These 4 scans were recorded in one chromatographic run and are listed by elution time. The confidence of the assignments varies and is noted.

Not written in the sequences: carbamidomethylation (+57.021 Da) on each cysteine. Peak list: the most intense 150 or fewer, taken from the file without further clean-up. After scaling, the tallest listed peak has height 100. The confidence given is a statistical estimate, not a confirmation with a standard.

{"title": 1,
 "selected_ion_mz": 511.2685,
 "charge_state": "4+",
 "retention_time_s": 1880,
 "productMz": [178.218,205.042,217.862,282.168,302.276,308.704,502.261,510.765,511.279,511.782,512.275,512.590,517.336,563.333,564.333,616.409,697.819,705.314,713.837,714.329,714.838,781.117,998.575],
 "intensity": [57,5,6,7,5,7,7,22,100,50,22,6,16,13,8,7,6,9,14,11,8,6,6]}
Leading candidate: K(gg)NQKKPENDDDVEIKK, long shot, 25%; KNQK(gg)KPENDDDVEIKK, long shot, 20%; KNQKK(gg)PENDDDVEIKK, long shot, 15%; something unlisted, toss-up, 40%
Annotation for the leading candidate:
y5²⁺: 308.704
y4: 517.336
y5: 616.409
b11-NH3²⁺: 705.314
b11²⁺: 713.837

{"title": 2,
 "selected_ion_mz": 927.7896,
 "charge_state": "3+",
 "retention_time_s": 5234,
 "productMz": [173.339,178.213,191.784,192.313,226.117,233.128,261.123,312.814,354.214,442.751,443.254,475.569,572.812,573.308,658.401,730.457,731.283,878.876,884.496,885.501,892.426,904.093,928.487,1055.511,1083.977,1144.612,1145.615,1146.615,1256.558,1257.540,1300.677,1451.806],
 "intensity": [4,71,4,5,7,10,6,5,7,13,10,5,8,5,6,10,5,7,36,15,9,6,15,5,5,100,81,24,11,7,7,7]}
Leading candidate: GPFELEAFYSDPQGVPYPEAK(gg)IGR, toss-up, 60%; something unlisted, toss-up, 40%
Annotation:
internal-PQ: 226.117
internal-PY-CO: 233.128
internal-PY: 261.123
y7²⁺: 442.751
y7²⁺ isotope: 443.254
y9²⁺: 572.812
y9²⁺ isotope: 573.308
y5: 658.401
y7: 884.496
y7 isotope: 885.501
y9: 1144.612
y9 isotope: 1145.615
y9 2nd isotope: 1146.615
b11: 1256.558

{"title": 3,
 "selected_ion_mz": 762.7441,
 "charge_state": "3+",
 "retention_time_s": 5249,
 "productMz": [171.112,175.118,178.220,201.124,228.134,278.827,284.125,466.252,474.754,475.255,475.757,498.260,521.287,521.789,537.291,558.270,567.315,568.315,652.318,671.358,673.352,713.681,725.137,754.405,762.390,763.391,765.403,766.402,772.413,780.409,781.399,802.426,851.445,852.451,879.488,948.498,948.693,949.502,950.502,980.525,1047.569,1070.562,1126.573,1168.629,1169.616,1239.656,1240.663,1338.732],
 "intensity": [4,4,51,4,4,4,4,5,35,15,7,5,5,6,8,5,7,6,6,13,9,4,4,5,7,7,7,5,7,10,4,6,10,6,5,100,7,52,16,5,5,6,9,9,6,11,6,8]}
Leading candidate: AVGPEITK(gg)TDLVPAFQNLMK, very likely, 90%
Calculated mass: 2285.2090 Da | Precursor mass error: +0.7 ppm | Protein: Serine/threonine-protein phosphatase 2A 65 kDa regulatory subunit A alpha isoform (PPP2R1A, P30153)
Annotation:
b2: 171.112
b3: 228.134
internal-GPE: 284.125
y8²⁺: 474.754
y8²⁺ isotope: 475.255
y8²⁺ 2nd isotope: 475.757
internal-PAFQN: 558.270
b6: 567.315
y6: 780.409
y7: 851.445
y7 isotope: 852.451
y8: 948.498
y8 isotope: 949.502
y8 2nd isotope: 950.502
y9: 1047.569
b19²⁺: 1070.562
b10: 1126.573
b11: 1239.656
b11 isotope: 1240.663
b12: 1338.732

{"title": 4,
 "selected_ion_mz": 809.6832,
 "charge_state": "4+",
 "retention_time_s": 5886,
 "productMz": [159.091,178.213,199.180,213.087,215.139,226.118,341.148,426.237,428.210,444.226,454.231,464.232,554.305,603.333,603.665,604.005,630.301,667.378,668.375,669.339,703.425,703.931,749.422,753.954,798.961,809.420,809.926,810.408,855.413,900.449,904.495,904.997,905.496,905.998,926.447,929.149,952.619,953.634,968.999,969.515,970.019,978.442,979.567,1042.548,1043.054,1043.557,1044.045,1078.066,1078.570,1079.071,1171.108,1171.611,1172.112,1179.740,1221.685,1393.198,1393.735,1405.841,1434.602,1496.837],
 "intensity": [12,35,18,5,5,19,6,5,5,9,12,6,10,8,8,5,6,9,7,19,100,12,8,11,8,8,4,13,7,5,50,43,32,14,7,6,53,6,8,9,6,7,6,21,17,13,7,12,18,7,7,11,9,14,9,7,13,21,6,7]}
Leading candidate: LIPQPAFQWAFEPDVFQK(gg)QAILHLER, very likely, 90%
Calculated mass: 3234.6978 Da | Precursor mass error: +1.8 ppm | Protein: Superkiller complex protein 2 (SKIC2, Q15477)
Annotation:
imm W: 159.091
a2: 199.180
internal-QPAF: 444.226
y4: 554.305
y14³⁺: 603.333
y14³⁺ isotope: 603.665
y14³⁺ 2nd isotope: 604.005
internal-PAFQW: 630.301
y5: 667.378
internal-PQPAFQ: 669.339
b7-H2O: 749.422
y14²⁺: 904.495
y14²⁺ isotope: 904.997
y14²⁺ 2nd isotope: 905.496
y14²⁺ 3rd isotope: 905.998
y15²⁺: 968.999
y8: 979.567
y16²⁺: 1042.548
y16²⁺ isotope: 1043.054
y16²⁺ 2nd isotope: 1043.557
y17²⁺: 1078.066
y17²⁺ isotope: 1078.570
y17²⁺ 2nd isotope: 1079.071
y18²⁺: 1171.108
y18²⁺ isotope: 1171.611
y18²⁺ 2nd isotope: 1172.112
y9: 1221.685
y11: 1496.837

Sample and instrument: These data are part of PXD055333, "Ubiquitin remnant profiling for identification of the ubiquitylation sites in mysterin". Organism(s): Homo sapiens. Sample details: strain: HEK293T; material: cells; genotype: mysterin RING finger and RZ finger mutant (H4014N/H4509A) overexpression; extract: K-ε-GG ubiquitin remnant peptide enrichment. Digested with trypsin. The instrument in this experiment was Orbitrap Fusion Lumos; ions were fragmented by HCD.